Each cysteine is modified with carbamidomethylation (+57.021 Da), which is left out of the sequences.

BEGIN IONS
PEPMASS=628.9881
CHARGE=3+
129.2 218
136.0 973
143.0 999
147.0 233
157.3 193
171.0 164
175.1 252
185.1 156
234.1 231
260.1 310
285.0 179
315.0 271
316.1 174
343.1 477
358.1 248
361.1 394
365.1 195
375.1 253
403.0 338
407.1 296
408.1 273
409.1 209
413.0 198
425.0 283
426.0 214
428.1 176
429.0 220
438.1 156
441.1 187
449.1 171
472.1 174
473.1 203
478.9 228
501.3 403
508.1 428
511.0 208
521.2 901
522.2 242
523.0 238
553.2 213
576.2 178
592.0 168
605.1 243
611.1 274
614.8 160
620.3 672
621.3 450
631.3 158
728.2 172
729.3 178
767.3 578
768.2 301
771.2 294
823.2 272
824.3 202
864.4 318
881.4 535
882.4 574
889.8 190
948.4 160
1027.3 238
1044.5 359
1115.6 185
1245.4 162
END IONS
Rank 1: GIGDLGQEAYNFVNFLK (prob. 0.99)
PTMs: none
Error: +0.4 ppm
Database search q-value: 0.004
Species: Trichodesmium erythraeum
Measured neutral mass: 1883.942 Da
Fragment ions:
147.0,y1
260.1,y2
407.1,y3
521.2,y4
620.3,y5
767.3,y6
881.4,y7
441.1,y7^2
1044.5,y8
1115.6,y9
171.0,b2
343.1,b4
864.4,y7-NH3
438.1,b5-H2O
143.0,a2
428.1,a5
136.0,Y immonium
522.2,y4 isotope
768.2,y6 isotope

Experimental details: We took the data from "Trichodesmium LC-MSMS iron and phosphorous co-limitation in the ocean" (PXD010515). Taxon: Trichodesmium erythraeum IMS101. The digest was prepared with trypsin. Tandem mass spectra were obtained on Orbitrap Fusion. MS2 resolution: low (0.5 m/z tolerance).